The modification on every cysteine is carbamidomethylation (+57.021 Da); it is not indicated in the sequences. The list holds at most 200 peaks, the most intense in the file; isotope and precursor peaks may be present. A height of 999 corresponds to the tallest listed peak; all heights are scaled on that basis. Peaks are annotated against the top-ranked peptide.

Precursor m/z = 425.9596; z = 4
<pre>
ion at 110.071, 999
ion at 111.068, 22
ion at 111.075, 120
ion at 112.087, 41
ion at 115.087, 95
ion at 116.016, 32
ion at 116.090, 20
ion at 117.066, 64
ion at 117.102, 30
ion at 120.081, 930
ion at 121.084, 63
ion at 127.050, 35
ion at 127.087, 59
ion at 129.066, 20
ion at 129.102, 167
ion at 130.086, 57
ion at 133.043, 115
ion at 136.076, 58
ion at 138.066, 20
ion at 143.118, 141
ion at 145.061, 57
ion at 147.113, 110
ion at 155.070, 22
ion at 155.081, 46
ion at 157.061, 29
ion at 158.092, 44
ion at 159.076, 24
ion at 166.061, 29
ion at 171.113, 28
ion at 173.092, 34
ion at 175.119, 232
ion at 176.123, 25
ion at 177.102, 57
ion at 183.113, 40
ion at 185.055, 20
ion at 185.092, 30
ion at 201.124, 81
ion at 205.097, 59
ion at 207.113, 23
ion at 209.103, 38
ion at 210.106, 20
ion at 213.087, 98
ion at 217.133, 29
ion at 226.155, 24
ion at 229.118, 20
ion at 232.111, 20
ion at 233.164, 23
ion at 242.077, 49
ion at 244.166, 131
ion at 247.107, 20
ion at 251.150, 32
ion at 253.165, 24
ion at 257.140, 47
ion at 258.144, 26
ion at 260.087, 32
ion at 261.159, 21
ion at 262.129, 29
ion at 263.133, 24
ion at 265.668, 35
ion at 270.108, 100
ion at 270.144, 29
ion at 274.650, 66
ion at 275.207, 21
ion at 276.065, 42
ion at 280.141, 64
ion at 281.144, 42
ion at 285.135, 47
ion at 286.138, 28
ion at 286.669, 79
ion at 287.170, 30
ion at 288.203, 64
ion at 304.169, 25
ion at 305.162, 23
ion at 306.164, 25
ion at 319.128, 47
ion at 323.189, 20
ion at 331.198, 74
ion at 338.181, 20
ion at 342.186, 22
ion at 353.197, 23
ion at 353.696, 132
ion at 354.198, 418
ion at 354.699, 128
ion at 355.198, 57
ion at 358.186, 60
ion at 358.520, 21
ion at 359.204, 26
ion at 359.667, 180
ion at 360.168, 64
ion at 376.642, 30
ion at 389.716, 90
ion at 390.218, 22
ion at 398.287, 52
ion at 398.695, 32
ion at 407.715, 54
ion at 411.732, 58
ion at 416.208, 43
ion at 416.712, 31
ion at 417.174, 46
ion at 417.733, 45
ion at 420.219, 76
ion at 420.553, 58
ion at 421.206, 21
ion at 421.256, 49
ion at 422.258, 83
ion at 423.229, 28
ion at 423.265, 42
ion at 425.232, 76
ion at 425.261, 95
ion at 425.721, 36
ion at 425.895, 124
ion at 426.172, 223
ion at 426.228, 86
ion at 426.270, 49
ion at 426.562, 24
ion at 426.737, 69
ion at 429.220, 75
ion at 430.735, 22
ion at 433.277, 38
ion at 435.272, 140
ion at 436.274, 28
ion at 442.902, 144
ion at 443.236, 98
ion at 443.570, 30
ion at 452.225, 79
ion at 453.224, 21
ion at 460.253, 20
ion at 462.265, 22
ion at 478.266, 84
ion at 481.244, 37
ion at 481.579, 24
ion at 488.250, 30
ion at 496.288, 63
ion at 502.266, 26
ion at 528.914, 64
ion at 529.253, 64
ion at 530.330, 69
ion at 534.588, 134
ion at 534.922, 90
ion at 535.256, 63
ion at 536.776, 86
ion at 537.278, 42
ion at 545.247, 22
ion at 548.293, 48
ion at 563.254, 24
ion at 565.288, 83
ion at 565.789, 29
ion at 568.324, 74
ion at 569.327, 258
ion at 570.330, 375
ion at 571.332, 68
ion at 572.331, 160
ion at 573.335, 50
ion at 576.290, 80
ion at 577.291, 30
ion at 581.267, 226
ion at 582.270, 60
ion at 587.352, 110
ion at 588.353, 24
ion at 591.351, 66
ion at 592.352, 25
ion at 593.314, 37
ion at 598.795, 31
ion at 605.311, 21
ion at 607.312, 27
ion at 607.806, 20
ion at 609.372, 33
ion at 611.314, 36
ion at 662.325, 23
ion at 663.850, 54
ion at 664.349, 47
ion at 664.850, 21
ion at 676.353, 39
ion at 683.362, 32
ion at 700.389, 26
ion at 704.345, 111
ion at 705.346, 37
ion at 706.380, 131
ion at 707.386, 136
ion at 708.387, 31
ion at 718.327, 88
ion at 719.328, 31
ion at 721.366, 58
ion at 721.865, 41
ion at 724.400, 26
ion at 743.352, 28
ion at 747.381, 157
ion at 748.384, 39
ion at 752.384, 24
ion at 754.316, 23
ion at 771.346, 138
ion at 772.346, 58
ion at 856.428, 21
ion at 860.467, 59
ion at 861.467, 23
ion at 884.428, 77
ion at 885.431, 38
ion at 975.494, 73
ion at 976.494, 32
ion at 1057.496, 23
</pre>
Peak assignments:
175.119  y1
338.181  y2
452.225  y3
581.267  y4
718.327  y5
359.667  y5(2+)
416.208  y6(2+)
1057.496  y8
607.312  y9(2+)
663.850  y10(2+)
442.902  y10(3+)
721.366  y11(2+)
481.244  y11(3+)
534.588  y12(3+)
158.092  y1-NH3
563.254  y4-H2O
598.795  y9-NH3(2+)
232.111  a2
496.288  internal IRPE
545.247  internal CDIR
110.071  immonium H
112.087  immonium R-NH3
133.043  immonium C(cam)
136.076  immonium Y
111.075  immonium H M+1
176.123  y1 M+1
360.168  y5(2+) M+1
416.712  y6(2+) M+1
443.236  y10(3+) M+1
443.570  y10(3+) M+2
453.224  y3 M+1
481.579  y11(3+) M+1
534.922  y12(3+) M+1
535.256  y12(3+) M+2
582.270  y4 M+1
664.349  y10(2+) M+1
664.850  y10(2+) M+2
719.328  y5 M+1
721.865  y11(2+) M+1
Top hit: VCDIRPEIHENYR - almost certain, 99%
Calculated monoisotopic mass: 1699.8100 Da
Error: -0.4 ppm
Backbone bonds with an ion: 11 of 12
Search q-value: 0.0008

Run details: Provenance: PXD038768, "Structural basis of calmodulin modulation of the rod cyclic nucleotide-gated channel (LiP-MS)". The sample was prepared from Bos taurus. Recorded for this sample: material: rod outer segment membranes. Proteolytic enzyme: trypsin. Fragment spectra were generated by HCD and measured on Orbitrap Exploris 480.